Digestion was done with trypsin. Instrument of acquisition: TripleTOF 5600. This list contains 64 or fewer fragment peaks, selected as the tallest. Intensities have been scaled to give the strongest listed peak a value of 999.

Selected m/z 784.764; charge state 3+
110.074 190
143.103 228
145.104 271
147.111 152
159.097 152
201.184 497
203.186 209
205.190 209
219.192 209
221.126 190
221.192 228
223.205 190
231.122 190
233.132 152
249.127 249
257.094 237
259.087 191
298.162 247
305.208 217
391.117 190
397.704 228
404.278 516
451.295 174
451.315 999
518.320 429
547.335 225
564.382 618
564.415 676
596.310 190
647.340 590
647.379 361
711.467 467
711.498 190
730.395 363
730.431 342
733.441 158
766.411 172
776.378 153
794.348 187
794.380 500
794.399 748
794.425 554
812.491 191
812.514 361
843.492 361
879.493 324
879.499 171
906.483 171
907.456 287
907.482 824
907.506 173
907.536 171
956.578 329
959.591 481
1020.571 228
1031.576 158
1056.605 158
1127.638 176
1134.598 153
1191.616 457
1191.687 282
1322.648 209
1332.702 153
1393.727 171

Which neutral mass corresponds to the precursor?
2351.270 Da, which is the difference m/z − 1.00728 multiplied by 3.

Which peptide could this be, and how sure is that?
(itraq8)-VNEM(ox)IIGGGMAFTFLK(itraq8) 0.99

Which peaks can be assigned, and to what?
305.208 is cleaved tag; 404.278 is b1; 451.315 is y1; 518.320 is b2; 647.379 is b3; 711.467 is y3; 730.395 is b4-CH4SO; 776.378 is b4-H2O; 794.399 is b4; 812.514 is y4; 879.493 is a5; 907.482 is b5; 959.591 is y5; 1020.571 is b6; 1134.598 is b8; 1191.616 is b9; 1322.648 is b10; 1332.702 is y10; 1393.727 is b11

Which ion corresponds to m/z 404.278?
mz=404.278; ion=b1; description=the first residue (V), charge 1+

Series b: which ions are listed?
b1, b2, b3, b4, b5, b6, b8, b9, b10 and b11.